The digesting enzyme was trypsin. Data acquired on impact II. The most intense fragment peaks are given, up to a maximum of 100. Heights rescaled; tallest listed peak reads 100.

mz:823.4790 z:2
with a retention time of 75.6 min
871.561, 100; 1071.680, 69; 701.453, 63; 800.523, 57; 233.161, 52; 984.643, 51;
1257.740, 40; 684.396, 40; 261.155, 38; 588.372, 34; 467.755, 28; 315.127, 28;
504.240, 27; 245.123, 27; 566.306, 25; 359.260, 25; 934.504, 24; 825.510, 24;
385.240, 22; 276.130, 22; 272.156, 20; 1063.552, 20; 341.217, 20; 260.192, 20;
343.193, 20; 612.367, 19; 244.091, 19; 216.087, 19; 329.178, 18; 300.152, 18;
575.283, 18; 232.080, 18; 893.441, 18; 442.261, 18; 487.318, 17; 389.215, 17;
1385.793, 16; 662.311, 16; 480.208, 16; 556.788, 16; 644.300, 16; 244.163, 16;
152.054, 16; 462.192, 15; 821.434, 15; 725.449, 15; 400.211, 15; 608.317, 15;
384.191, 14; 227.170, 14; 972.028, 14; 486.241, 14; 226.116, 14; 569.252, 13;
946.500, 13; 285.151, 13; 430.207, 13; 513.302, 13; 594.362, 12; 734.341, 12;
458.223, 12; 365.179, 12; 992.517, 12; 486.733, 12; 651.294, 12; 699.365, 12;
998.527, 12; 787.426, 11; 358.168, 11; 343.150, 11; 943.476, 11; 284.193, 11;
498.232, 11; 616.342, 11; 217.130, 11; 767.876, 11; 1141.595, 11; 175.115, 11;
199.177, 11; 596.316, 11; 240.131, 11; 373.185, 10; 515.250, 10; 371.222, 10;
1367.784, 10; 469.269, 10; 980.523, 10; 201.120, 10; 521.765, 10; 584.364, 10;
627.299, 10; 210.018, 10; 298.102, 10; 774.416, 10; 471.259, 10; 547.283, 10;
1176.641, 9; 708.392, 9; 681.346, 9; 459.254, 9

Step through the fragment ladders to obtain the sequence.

Precursor: m/z 823.4790; charge: 2+; neutral mass: 1644.943 Da.

For the y series, read from the C-terminus and start from water plus a proton (19.018):
y2 260.192: +241.174 = tentatively K + L/I, order unknown
y3 359.260: +99.068 = V
y4 487.318: +128.058 = Q
y5 588.372: +101.054 = T
y6 701.453: +113.081 = L/I
y7 800.523: +99.070 = V
y8 871.561: +71.038 = A
y9 984.643: +113.082 = L/I
y10 1071.680: +87.037 = S
y(n) 1257.740: +186.060 = tentatively W, or A + D, or E + G, order unknown
y(n) 1385.793: +128.053 = Q
What is left from the last y ion to MH+: 260.16 = tentatively F + L/I, order unknown

b ions in order from the N-terminus, measured from a proton (1.007):
b2 261.155: +260.148 = tentatively F + L/I, order unknown
b3 389.215: +128.060 = Q
b4 504.240: +115.025 = maybe D
b5 575.283: +71.043 = A
b6 662.311: +87.028 = S

That gives <260.148>Q<115.025>ASLAVLTQV<241.174>; these steps do not settle the rest. L stands for leucine or isoleucine, which have the same mass.

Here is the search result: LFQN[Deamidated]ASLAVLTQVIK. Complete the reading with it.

260.148: LF, 260.152 by calculation
115.025: N[Deamidated], 115.027 by calculation
241.174: IK, 241.179 by calculation
Total: 1644.945 Da calculated, 1644.943 Da from the precursor.

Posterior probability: 99%
Fragment matches:
260.192	y2
359.260	y3
487.318	y4
588.372	y5
701.453	y6
800.523	y7
871.561	y8
984.643	y9
1071.680	y10
1257.740	y12
1385.793	y13
261.155	b2
389.215	b3
504.240	b4
575.283	b5
662.311	b6
1367.784	y13-H2O
684.396	y13-H2O(2+)
486.241	b4-H2O
644.300	b6-H2O
233.161	a2
547.283	a5
315.127	int QN[Deamidated]A
329.178	int TQV
341.217	int QVI
343.193	int LTQ
385.240	int AVLT
442.261	int VLTQ